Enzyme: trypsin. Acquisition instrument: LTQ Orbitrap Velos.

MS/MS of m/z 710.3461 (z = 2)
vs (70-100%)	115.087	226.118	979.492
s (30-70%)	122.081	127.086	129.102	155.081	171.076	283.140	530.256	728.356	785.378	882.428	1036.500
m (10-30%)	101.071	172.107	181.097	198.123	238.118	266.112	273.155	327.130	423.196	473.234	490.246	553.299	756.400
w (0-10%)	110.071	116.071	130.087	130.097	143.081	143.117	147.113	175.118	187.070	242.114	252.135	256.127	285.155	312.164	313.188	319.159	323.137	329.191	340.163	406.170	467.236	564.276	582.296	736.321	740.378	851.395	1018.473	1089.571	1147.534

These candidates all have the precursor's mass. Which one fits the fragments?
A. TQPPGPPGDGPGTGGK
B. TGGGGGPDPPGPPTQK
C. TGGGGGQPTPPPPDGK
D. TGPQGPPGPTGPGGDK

Choice D, TGPQGPPGPTGPGGDK. Matching the b and y ions to the spectrum gives 1 for A, 1 for B, 2 for C and 11 for D.

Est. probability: 99%
Assigned peaks: 147.113 y(1) | 319.159 y(3) | 473.234 y(5) | 530.256 y(6) | 728.356 y(8) | 785.378 y(9) | 882.428 y(10) | 979.492 y(11) | 490.246 y(11)++ | 1036.500 y(12) | 256.127 b(3) | 129.102 y(1)-H2O | 130.087 y(1)-NH3 | 1147.534 y(13)-NH3 | 238.118 b(3)-H2O | 423.196 b(5)-H2O | 252.135 GPP internal | 283.140 GPQ internal | 327.130 PGGD internal | 340.163 GPQG internal | 101.071 immonium Q